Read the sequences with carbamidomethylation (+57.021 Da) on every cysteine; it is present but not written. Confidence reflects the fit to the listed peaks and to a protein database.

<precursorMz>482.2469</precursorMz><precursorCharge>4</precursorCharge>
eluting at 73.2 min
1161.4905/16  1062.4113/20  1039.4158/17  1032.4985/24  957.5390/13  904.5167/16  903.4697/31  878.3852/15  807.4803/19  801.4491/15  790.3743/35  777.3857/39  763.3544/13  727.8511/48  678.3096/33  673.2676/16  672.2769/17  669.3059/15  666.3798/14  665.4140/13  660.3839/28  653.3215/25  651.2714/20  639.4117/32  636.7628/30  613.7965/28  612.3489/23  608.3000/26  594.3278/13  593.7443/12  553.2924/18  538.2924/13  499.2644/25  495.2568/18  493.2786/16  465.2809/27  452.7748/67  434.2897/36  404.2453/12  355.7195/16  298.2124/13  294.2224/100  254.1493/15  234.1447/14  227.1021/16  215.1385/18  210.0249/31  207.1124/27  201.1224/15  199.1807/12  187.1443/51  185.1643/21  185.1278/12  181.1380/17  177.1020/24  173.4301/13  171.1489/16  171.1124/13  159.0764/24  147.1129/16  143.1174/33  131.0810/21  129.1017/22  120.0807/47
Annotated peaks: y1 (181.14), y2 (294.22), y4 (538.29), y5 (653.32), y6 (790.37), y7 (903.47), y8 (1032.50), y10++ (613.80), y11++ (678.31), y12++ (727.85), y13++ (777.39), b2 (159.08), y11-H2O++ (669.31), a2 (131.08)
Proposed peptides:
* TGTIVVEGHELHDEDIR[Label:13C(6)] (0.99)
Modifications: a heavy SILAC label on R17
Share of listed intensity explained: 30%
From protein: Isoleucine--tRNA ligase, cytoplasmic (IARS1, P41252)
Order not shown by the fragments: T1-G2, T3-I4, G8-H9, E14-D15

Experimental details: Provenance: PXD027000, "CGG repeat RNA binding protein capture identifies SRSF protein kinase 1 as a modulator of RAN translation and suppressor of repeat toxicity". Sample: Homo sapiens. The sample: strain: HEK293T; material: cells; extract: FLAG pull-down of PP7-tagged RNA. Enzymatic digestion was performed using trypsin. Instrument: Orbitrap Fusion, HCD.